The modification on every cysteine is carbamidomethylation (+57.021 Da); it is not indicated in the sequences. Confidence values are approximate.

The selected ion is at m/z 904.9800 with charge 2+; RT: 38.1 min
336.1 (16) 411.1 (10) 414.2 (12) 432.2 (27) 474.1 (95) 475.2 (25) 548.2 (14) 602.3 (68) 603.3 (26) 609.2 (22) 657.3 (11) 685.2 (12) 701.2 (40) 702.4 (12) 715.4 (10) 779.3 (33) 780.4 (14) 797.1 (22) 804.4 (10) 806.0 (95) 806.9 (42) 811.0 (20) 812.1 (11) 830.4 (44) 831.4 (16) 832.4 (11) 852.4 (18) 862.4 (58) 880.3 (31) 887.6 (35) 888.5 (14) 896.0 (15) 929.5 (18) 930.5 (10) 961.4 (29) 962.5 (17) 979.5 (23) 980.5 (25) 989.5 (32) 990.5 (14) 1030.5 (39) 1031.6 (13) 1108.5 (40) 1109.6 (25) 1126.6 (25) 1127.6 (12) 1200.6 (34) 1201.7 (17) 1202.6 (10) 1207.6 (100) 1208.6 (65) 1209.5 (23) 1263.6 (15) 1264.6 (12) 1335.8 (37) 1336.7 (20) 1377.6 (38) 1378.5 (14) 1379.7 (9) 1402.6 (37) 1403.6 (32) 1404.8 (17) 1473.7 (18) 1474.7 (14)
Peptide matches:
1) VVHASDK[+42.0106]TVEVK[+42.0106]PGMK (0.90)
Chemical formula: C79H133N21O25S
Calculated monoisotopic mass: 1807.9502 Da
Error: -2.6 ppm
Explained intensity: 64%
Cleavages seen: 10 of 15
Protein's organism: Homo sapiens
Measured neutral mass: 1807.945 Da
Residues the ladder does not order: S5-D6, P13-K16
Ions assigned: 336.1 b3; 414.2 y4-H2O; 432.2 y4; 602.3 y5; 603.3 y5+i; 609.2 b6; 701.2 y6; 702.4 y6+i; 779.3 b7; 780.4 b7+i; 806.0 y14(2+); 830.4 y7; 831.4 y7+i; 862.4 b8-H2O; 880.3 b8; 896.0 parent-H2O(2+); 929.5 y8; 930.5 y8+i; 961.4 b9-H2O; 962.5 b9-H2O+i; 979.5 b9; 1030.5 y9; 1031.6 y9+i; 1108.5 b10; 1109.6 b10+i; 1200.6 y10; 1201.7 y10+i; 1207.6 b11; 1208.6 b11+i; 1377.6 b12; 1378.5 b12+i; 1402.6 y12; 1403.6 y12+i; 1473.7 y13

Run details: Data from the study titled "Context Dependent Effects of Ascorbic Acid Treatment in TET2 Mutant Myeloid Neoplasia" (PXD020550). The specimen is from Homo sapiens. The peptides result from digestion with trypsin. Acquisition details: instrument LTQ Orbitrap Elite, fragmentation CID. The fragment scans are low resolution (about ±0.5 m/z).